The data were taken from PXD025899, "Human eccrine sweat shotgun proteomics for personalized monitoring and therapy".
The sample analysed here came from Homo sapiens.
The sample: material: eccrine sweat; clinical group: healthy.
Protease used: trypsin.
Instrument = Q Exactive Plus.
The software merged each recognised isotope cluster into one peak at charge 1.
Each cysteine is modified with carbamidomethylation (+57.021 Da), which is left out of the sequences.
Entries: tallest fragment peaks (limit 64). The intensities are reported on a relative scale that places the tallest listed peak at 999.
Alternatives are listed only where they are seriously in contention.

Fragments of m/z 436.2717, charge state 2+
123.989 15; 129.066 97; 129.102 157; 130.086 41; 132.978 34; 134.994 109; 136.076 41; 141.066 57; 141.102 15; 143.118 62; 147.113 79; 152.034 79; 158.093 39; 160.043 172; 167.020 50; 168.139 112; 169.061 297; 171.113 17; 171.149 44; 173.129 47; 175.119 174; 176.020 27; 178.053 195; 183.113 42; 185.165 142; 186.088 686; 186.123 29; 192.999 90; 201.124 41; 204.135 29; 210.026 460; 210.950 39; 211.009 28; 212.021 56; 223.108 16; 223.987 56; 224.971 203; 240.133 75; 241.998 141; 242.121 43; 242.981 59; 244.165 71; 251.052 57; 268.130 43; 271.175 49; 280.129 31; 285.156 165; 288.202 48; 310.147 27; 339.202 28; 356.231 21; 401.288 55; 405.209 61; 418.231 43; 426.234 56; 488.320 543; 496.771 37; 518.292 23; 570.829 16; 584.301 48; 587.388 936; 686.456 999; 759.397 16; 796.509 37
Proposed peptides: {"GQVVSLIR": "99%"}
Mods: none
Share of listed intensity explained: 55%
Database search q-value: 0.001
From protein: Calpain-1 catalytic subunit (CAPN1, P07384)
Residues: 286-293
Measured neutral mass: 870.529 Da
Labelled peaks:
a2	158.093
b2-NH3	169.061
internal SL-CO	173.129
y1	175.119
internal SL-H2O	183.113
b2	186.088
internal SL	201.124
b3-NH3	268.130
y2-NH3	271.175
b3	285.156
y2	288.202
y3	401.288
y4	488.320
y5	587.388
y6	686.456
y7-H2O	796.509